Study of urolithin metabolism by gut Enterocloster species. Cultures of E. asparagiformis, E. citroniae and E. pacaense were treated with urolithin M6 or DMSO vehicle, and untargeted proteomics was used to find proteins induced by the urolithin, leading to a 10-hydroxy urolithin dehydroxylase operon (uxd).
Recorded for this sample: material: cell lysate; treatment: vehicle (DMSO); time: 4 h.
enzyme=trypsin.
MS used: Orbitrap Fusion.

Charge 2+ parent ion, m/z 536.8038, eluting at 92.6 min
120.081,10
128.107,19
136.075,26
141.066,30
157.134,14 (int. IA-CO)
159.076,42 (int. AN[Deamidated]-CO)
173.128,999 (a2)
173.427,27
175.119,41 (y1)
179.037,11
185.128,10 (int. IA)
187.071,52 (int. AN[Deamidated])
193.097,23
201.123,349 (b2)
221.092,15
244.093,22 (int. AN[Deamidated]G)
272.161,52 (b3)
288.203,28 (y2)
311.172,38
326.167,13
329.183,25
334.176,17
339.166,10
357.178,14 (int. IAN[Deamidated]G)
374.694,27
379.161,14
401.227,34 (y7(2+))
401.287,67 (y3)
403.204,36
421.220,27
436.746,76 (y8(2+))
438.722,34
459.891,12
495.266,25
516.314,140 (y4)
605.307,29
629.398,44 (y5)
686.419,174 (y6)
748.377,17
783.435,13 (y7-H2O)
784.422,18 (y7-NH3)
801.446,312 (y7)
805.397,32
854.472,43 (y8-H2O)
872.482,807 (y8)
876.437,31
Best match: SIAN[Deamidated]GIDIIR, 99%
Mods: deamidation on N4; Theoretical neutral mass: 1071.5924 Da; Precursor mass error: +0.6 ppm; Intensity explained: 86%; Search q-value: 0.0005; Precursor neutral mass: 1071.593 Da; Order not shown by the fragments: S1-I2